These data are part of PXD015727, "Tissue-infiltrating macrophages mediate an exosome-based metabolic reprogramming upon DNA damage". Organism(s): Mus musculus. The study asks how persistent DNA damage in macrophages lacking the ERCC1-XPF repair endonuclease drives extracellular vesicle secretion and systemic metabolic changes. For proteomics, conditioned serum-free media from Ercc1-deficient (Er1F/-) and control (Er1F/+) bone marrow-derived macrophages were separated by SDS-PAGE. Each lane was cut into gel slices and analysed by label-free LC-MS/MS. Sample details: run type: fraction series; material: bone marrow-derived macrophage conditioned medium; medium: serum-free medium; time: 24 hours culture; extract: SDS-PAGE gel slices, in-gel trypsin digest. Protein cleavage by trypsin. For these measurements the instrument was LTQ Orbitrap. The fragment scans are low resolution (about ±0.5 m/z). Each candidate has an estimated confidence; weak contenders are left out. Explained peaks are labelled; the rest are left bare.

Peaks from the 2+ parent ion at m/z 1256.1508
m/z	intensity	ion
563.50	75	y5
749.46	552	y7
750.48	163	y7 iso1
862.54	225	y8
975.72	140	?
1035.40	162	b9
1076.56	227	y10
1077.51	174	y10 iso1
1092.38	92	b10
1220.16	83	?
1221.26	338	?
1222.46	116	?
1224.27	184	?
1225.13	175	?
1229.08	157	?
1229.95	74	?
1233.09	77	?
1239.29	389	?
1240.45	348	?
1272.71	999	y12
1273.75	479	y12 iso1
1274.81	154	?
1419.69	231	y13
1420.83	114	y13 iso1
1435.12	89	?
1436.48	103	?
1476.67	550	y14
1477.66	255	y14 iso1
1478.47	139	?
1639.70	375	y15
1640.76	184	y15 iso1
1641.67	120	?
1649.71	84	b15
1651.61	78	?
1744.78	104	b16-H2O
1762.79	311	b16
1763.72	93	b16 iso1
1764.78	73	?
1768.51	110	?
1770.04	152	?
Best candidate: WTAISALEYGM[Oxidation]PVTLIGEAVFAR
Confidence: confident, 99%
Other candidates: none
Mods: oxidation on M11
Monoisotopic mass: 2510.2879 Da
Precursor error: -0.4 ppm
Bond coverage: 8 of 22
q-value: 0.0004
Source protein: 6-phosphogluconate dehydrogenase, decarboxylating (Pgd, Q9DCD0)
Protein positions: 266-288
Order not fixed by the main ion series: W1-E8, P12-V13, T14-L15, G17-E18, A19-R23